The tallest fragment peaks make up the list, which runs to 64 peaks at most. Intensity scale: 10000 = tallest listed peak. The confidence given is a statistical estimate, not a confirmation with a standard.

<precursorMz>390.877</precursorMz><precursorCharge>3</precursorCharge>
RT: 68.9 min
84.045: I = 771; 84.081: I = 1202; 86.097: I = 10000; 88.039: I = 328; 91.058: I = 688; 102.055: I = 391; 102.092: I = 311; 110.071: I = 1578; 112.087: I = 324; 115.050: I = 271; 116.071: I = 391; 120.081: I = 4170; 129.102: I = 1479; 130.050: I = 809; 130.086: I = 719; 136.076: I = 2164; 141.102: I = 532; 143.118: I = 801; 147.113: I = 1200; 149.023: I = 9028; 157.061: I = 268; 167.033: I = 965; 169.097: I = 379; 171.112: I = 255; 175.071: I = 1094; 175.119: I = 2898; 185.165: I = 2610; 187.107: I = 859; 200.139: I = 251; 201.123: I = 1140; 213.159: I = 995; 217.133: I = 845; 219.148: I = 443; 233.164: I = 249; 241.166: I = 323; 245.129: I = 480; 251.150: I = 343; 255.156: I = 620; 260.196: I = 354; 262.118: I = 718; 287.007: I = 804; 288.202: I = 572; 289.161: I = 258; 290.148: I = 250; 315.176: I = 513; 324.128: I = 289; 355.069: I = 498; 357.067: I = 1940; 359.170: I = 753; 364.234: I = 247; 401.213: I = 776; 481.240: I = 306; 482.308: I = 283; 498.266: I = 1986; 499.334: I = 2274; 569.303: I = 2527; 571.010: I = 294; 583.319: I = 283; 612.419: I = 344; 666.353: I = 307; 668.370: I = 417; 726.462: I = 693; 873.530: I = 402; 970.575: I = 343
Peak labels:
147.11,y1
260.20,y2
583.32,y5
213.16,b2
129.10,y1-18
130.09,y1-17
666.35,y6-64
185.17,a2
324.13,internal-GEH
84.05,E-18 immonium
84.08,K-17 immonium
86.10,L/I immonium
88.04,D immonium
102.06,E immonium
110.07,H immonium
Top candidate: IVDLM(+15.99)GEHLK (fairly confident)
PTMs: oxidation on M5; Formula: C51H87N13O16S; Calculated mass: 1169.6114 Da; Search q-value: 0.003; Residues the ladder does not order: I1-V2, D3-M5, G6-H8

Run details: The sample was obtained from Schistosoma mansoni. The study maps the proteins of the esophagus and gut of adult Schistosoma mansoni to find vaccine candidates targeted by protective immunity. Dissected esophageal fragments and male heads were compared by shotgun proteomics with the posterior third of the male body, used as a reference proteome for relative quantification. The sample: material: male head; time: adult, 45 days after mouse infection; sex: male. Digestion protease: trypsin.